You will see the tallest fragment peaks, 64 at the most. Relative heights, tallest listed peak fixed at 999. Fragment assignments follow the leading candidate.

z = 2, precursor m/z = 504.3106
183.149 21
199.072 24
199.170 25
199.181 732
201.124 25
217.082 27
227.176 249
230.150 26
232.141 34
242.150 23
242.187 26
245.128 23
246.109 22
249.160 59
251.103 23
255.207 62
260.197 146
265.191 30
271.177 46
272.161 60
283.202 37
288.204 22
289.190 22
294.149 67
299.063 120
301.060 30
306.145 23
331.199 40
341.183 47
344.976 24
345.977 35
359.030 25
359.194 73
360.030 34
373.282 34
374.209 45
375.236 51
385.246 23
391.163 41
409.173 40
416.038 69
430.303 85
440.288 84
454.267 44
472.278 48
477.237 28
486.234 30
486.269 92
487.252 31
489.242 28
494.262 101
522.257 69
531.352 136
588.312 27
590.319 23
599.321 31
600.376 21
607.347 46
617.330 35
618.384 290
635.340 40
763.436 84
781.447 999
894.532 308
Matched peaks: 260.197 [y2+ +LK], 373.282 [y3+ +L], 430.303 [y4+ +G], 531.352 [y5+ +T], 618.384 [y6+ +S], 781.447 [y7+ +Y], 894.532 [y8+ +L], 227.176 [b2+ +IL], 635.340 [b6+], 242.187 [y2-H2O+], 600.376 [y6-H2O+], 763.436 [y7-H2O+], 617.330 [b6-H2O+], 199.181 [a2+], 607.347 [a6+], 246.109 [internal STG], 251.103 [internal YS], 272.161 [internal TGL], 359.194 [internal STGL], 385.246 [internal TGLL], 409.173 [internal YSTG]
Peptide call: ILYSTGLLK (confidence 99%)
Mods: none
Formula: C48H82N10O13
Theoretical neutral mass: 1006.6063 Da
Error: +0.4 ppm
Matched intensity: 66%
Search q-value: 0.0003
Taxon: Chlorobaculum tepidum

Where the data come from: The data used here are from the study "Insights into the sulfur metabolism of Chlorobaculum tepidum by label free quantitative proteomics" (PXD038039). Material from Chlorobaculum tepidum TLS was analysed. Label-free proteomics of the green sulfur bacterium Chlorobaculum tepidum at different metabolic states: sulfur production (10 h), start (20 h) and end (40 h) of sulfur consumption after incubation. Whole cell lysates and purified extracellular sulfur globules were analysed. Sample conditions: material: whole cell lysate; time: 40 hours post incubation. The sample was digested using trypsin. Spectra were acquired by HCD fragmentation.